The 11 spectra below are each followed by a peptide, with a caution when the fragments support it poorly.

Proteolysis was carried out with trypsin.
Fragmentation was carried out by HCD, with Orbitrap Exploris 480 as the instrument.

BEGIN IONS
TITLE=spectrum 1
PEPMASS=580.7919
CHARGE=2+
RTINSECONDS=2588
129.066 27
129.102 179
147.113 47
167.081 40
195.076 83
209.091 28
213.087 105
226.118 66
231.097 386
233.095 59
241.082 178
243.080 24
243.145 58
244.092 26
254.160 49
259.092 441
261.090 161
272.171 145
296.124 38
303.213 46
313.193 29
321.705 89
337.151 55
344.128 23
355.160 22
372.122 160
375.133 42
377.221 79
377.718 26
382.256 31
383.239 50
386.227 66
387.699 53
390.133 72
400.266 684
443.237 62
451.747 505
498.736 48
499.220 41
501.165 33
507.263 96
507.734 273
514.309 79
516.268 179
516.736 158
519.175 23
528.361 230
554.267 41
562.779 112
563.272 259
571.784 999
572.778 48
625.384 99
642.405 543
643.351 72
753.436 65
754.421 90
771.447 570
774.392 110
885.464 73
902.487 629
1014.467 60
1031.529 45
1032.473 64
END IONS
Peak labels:
571.784 parent-H2O^2
400.266 y3
902.487 y7
771.447 y6
642.405 y5
451.747 y7^2
259.092 b2
231.097 a2
507.734 b8^2
528.361 y4
516.268 y8^2
129.102 y1-H2O
241.082 b2-H2O
261.090 int. EM
372.122 b3-H2O
625.384 y5-NH3
507.263 y8-H2O^2
754.421 y6-NH3
321.705 y5^2
377.221 y6-H2O^2
885.464 y7-NH3
390.133 b3
386.227 y6^2
753.436 y6-H2O
443.237 y7-NH3^2
1014.467 b8
233.095 int. EM-CO
243.145 int. NK
383.239 y3-NH3
254.160 int. PR
498.736 b8-H2O^2
147.113 y1
303.213 y2
1031.529 y8
375.133 int. MEN
499.220 b8-NH3^2
501.165 b4-H2O
382.256 y3-H2O
313.193 y5-NH3^2
244.092 int. EN
243.080 int. EM-H2O
519.175 b4
Candidate: EEMENKPRK
Confidence: very strong
Bonds covered: 8 of 8; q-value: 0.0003; Termini: one end was not made by the enzyme

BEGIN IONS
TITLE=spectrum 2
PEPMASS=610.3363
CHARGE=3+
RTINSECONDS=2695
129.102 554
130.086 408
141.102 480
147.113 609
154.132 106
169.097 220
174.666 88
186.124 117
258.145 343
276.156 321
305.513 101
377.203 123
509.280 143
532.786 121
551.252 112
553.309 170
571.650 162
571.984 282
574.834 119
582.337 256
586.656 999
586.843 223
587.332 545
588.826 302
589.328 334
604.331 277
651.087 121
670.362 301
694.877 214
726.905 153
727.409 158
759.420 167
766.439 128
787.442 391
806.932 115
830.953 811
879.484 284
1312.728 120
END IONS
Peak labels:
586.656 y14^3
830.953 y13^2
147.113 y1
129.102 y1-H2O
141.102 a2
130.086 y1-NH3
787.442 y12^2
258.145 y2-H2O
589.328 b10^2 isotope
276.156 y2
588.826 b10^2
670.362 b11^2
879.484 y14^2
604.331 parent-H2O^3
586.843 y9^2
169.097 b2
694.877 y11^2
727.409 b12^2 isotope
726.905 b12^2
766.439 y6
377.203 y3
Candidate: APSK[Carbamidomethyl]SELRHLYLTEK
Confidence: moderate

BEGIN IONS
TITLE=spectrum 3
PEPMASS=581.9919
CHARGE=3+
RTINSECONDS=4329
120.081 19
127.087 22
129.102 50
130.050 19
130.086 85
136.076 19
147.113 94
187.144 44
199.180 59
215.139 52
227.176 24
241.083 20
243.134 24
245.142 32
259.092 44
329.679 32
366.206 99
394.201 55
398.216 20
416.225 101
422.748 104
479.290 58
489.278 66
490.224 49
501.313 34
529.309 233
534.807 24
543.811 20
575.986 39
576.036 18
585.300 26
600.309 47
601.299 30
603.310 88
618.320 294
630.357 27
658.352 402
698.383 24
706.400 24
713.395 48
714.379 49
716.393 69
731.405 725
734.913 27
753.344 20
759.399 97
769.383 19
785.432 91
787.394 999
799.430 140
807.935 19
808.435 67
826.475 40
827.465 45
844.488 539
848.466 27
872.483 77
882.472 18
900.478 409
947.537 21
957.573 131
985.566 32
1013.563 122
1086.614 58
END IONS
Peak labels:
787.394 b6
731.405 y6
844.488 y7
900.478 b7
658.352 b5
618.320 y5
529.309 b4
799.430 b13^2
957.573 y8
1013.563 b8
422.748 y7^2
416.225 b3
366.206 y6^2
759.399 a6
147.113 y1
130.086 y1-NH3
872.483 parent^2
489.278 y4
199.180 int. LL-CO
1086.614 y9
479.290 y8^2
394.201 b6^2
215.139 int. TL
129.102 y1-H2O
714.379 y6-NH3
713.395 y6-H2O
600.309 y5-H2O
827.465 y7-NH3
259.092 int. EE
187.144 int. TL-CO
826.475 y7-H2O
575.986 parent-H2O^3
501.313 a4
245.142 y4^2
329.679 b5^2
985.566 a8
601.299 y5-NH3
630.357 a5
734.913 b12^2
227.176 int. LL
534.807 y9-H2O^2
243.134 int. LE
706.400 b11^2
398.216 b3-H2O
241.083 int. EE-H2O
543.811 y9^2
769.383 b6-H2O
882.472 b7-H2O
Candidate: [Carbamidomethyl]-RTTLEELLIERGEK
Confidence: moderate

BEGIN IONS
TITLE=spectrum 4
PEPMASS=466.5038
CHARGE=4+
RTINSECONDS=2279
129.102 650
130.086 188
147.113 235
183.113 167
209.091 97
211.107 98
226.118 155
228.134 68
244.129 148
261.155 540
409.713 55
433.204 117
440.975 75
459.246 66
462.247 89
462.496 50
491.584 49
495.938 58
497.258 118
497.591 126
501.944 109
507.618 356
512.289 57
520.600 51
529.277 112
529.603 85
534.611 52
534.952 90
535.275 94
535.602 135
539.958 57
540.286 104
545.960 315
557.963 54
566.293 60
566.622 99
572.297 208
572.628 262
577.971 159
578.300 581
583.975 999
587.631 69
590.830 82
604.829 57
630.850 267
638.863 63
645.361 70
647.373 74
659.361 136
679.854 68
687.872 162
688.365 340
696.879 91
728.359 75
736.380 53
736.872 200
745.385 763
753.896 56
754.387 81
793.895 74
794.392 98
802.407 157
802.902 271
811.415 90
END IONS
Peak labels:
583.975 y16^3
129.102 y1-H2O
261.155 y2
507.618 y14^3
545.960 y15^3
147.113 y1
130.086 y1-NH3
244.129 y2-NH3
433.204 y4
211.107 b2-NH3
534.952 b15^3
462.247 parent-NH3^4
754.387 y7
647.373 b12^2
645.361 y12-H2O^2
228.134 b2
638.863 b12-NH3^2
604.829 y11^2
512.289 y9^2
736.380 y7-H2O
462.496 parent-NH3^4 isotope
Candidate: LNN[Deamidated]GRVANLRIAHGDNK
Confidence: strong
Bonds covered: 10 of 16; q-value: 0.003

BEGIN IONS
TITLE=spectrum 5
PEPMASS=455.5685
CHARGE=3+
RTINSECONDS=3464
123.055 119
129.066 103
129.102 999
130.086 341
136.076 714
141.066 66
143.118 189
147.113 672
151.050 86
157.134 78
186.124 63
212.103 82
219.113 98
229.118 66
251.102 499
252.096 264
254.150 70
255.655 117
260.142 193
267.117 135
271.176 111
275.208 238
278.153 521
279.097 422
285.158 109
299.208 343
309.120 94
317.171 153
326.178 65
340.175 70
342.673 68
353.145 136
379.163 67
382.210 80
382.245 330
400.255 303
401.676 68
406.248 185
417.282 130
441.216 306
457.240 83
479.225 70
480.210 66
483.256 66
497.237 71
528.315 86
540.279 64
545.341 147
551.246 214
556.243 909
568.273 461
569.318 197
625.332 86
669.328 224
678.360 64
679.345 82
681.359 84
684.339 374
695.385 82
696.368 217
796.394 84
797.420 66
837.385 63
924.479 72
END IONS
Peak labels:
129.102 y1-H2O
136.076 imm Y
147.113 y1
568.273 b6
684.339 y5
130.086 y1-NH3
275.208 y2
551.246 b6-NH3
569.318 y4
143.118 a2
406.248 y3
285.158 y4^2
796.394 b8
681.359 b7
382.210 b4-H2O
497.237 b5
479.225 b5-H2O
254.150 b3-H2O
342.673 y5^2
797.420 y6
480.210 b5-NH3
540.279 a6
Candidate: GITQN[Ammonia-loss]ALDYMKK
Confidence: moderate
Also possible: GITQ[Ammonia-loss]NALDYMKK [very weak]
The fragments leave the site open.

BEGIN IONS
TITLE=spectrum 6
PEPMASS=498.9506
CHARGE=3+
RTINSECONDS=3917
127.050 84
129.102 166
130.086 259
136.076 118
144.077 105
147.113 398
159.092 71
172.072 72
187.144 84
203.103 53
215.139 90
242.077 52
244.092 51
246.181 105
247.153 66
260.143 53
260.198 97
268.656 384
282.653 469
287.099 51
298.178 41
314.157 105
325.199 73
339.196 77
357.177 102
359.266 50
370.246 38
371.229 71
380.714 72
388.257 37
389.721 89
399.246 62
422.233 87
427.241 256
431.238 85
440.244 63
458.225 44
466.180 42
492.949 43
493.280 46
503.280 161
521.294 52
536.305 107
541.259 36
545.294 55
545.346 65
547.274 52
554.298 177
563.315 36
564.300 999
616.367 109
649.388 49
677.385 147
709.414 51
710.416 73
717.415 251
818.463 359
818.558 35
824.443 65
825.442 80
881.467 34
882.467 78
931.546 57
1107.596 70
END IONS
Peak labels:
564.300 b4
282.653 b4^2
147.113 y1
818.463 y7
130.086 y1-NH3
427.241 b3
717.415 y6
554.298 b9^2
129.102 y1-H2O
503.280 y4
677.385 b5
616.367 y5
536.305 a4
314.157 b2
357.177 int. IDQ
260.198 y2
215.139 int. IT
389.721 b6^2
431.238 b7-H2O^2
187.144 int. IT-CO
339.196 b5^2
380.714 b6-H2O^2
371.229 y3-NH3
1107.596 b9
440.244 b7^2
399.246 a3
931.546 y8
545.294 b9-H2O^2
203.103 int. TT
547.274 b4-NH3
244.092 int. DQ
649.388 a5
493.280 parent-NH3^3
458.225 int. TIDQ
492.949 parent-H2O^3
370.246 y3-H2O
388.257 y3
Candidate: [Carbamyl]-NRLHITTIDQLK
Confidence: moderate

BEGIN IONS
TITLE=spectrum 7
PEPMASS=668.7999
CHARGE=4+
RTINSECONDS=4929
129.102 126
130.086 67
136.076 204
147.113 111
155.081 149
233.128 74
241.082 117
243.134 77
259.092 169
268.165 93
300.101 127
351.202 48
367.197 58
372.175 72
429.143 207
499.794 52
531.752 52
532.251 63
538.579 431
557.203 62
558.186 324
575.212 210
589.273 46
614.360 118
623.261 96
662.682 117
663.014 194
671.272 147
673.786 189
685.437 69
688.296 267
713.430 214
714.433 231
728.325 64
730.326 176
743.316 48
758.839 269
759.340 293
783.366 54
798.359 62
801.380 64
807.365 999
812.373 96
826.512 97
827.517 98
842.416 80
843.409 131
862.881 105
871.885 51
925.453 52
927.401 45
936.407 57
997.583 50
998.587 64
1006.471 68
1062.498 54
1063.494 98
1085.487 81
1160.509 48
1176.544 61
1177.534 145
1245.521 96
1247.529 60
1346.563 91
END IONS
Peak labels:
807.365 y13^2
538.579 y13^3
558.186 b4-NH3
759.340 y12^2 isotope
758.839 y12^2
688.296 b5
575.212 b4
429.143 b3-NH3
136.076 imm Y
673.786 y10^2
730.326 y11^2
259.092 int. EE
155.081 int. PG
671.272 b5-NH3
300.101 b2-NH3
129.102 y1-H2O
241.082 int. EE-H2O
147.113 y1
862.881 y14-H2O^2
623.261 y9^2
1245.521 y9
812.373 y6
268.165 int. PGL
1346.563 y10
1085.487 y8
243.134 int. EL
372.175 int. EEL
130.086 y1-NH3
801.380 b6
557.203 b4-H2O
798.359 y13-H2O^2
367.197 y3
936.407 y15^2
783.366 b6-H2O
925.453 y7
871.885 y14^2
927.401 y15-H2O^2
Candidate: [Carbamidomethyl]-QMEELIEEPGLTC[Carbamidomethyl]C[Carbamidomethyl]IC[Carbamidomethyl]REGYK
Confidence: very weak
Also possible: QM[Carbamidomethyl]EELIEEPGLTC[Carbamidomethyl]C[Carbamidomethyl]IC[Carbamidomethyl]REGYK [very weak]
The fragments leave the site open.

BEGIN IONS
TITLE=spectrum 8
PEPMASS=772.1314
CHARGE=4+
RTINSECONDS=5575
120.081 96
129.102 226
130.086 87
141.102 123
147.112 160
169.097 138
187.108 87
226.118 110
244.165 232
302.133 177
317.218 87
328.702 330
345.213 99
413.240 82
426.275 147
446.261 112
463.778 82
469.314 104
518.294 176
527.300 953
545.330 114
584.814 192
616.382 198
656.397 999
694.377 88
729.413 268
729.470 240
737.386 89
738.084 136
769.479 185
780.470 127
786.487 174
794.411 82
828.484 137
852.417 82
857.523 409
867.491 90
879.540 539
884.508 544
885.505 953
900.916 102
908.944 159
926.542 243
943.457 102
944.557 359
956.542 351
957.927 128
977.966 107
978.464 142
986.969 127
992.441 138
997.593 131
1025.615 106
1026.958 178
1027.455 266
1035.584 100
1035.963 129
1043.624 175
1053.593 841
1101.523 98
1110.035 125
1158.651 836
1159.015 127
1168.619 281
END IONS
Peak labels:
656.397 y6
884.508 y8
879.540 b8-H3PO4
328.702 y6^2
244.165 y2
129.102 y1-H2O
769.479 y7
147.112 y1
908.944 b16-H3PO4^2
992.441 b17-H2O^2
997.593 y9
1035.963 b18-H2O^2
957.927 b16^2
780.470 b7-H3PO4
1159.015 b20^2
1110.035 b20-H3PO4^2
446.261 y4
900.916 b15^2
345.213 y3
130.086 y1-NH3
794.411 b14-H3PO4^2
413.240 int. PLTT
Candidate: ITLRLNS[Phospho]VPEEHTDDNSSIDLPLTTPK
Confidence: moderate
Also possible: IT[Phospho]LRLNSVPEEHTDDNSSIDLPLTTPK [very weak]
The fragments leave the site open.

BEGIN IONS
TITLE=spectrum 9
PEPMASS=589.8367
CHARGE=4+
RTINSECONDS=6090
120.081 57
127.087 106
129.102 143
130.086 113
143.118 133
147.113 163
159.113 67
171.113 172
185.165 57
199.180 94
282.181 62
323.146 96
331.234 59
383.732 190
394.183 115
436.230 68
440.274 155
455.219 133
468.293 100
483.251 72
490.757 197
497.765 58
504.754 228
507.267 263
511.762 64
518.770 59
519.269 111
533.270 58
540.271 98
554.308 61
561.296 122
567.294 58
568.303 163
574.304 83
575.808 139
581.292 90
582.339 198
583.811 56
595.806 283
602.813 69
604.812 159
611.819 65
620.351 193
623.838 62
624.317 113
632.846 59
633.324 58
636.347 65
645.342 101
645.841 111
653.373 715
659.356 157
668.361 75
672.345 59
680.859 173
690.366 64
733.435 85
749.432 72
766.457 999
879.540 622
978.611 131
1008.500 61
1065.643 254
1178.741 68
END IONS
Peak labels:
766.457 y7
653.373 y6
879.540 y8
1065.643 y10
582.339 y5
383.732 y7^2
680.859 b14-H2O^2
147.113 y1
440.274 y8^2
129.102 a1
978.611 y9
394.183 int. ANHA
130.086 y1-NH3
468.293 y4
540.271 b11^2
323.146 int. GHQ
581.292 b12-NH3^2
749.432 y7-NH3
436.230 int. LANH
636.347 y6-NH3
511.762 b10^2
690.366 b7
331.234 y3
120.081 imm F
Candidate: [Carbamyl]-LGPGKGHQGFGVLSVILANHAIK
Confidence: weak
Also possible: LGPGK[Carbamyl]GHQGFGVLSVILANHAIK [weak]
The fragments leave the site open.

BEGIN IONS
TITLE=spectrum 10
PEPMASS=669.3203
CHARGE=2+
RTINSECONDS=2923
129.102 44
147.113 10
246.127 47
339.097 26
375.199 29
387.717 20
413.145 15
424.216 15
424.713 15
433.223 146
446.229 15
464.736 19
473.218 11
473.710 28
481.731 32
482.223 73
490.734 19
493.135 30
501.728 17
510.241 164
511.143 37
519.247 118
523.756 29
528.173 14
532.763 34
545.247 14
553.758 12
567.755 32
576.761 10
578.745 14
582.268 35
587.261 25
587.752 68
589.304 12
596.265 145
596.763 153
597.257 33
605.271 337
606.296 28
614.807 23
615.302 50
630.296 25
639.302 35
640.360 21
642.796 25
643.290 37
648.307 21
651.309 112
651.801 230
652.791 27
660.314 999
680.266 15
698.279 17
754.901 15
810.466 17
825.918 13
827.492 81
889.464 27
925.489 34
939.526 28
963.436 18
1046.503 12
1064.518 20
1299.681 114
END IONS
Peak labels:
660.314 parent-H2O^2
596.763 b11^2 isotope
596.265 b11^2
482.223 b8^2
587.752 b11-NH3^2
246.127 a2
129.102 y1-H2O
511.143 y5-NH3
532.763 y10^2
567.755 b10^2
523.756 y10-H2O^2
375.199 y4
473.710 b8-NH3^2
587.261 b11-H2O^2
640.360 b5
1064.518 y10
963.436 b8
501.728 b9-H2O^2
810.466 b7
698.279 y7
680.266 y7-H2O
528.173 y5
1046.503 y10-H2O
589.304 y11^2
473.218 b8-H2O^2
147.113 y1
Candidate: C[Carbamidomethyl]LPIRGIDGNGK plus a calcium ion in place of two protons (+37.947 Da), site not determined
Confidence: strong

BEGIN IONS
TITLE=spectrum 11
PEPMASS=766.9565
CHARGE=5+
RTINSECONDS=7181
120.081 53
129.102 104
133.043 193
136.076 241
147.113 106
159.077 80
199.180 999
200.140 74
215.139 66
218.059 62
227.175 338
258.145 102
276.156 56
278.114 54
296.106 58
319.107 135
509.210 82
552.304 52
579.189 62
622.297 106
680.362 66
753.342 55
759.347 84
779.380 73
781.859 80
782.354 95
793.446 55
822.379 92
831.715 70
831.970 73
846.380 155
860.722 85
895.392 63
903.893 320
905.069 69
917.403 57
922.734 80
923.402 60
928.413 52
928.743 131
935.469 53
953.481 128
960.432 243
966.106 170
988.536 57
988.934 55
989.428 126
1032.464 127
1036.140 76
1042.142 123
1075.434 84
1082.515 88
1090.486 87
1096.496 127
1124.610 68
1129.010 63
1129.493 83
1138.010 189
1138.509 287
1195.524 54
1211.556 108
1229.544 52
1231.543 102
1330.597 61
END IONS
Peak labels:
199.180 a2
227.175 b2
903.893 y14^2
1138.509 y19^2 isotope
960.432 y15^2
136.076 imm Y
133.043 imm C(cam)
1138.010 y19^2
966.106 y25^3
846.380 y13^2
319.107 int. TGC[Carbamidomethyl]
928.743 y24^3 isotope
953.481 y7
1032.464 y17^2
1211.556 y9
147.113 y1
129.102 y1-H2O
258.145 y2-H2O
822.379 b7
1082.515 y8
1129.493 y19-NH3^2
159.077 int. TG
680.362 y5
215.139 int. IT
1129.010 y19-H2O^2
218.059 int. GC[Carbamidomethyl]
276.156 y2
793.446 y6
278.114 int. YN
1195.524 y20^2
935.469 b8
928.413 y24^3
552.304 y4
Candidate: LITGC[Carbamidomethyl]YNILANHADPNSGLDESILEEC[Carbamidomethyl]LQYLEK with a calcium ion in place of two protons (+37.947 Da); the site is not settled
Confidence: strong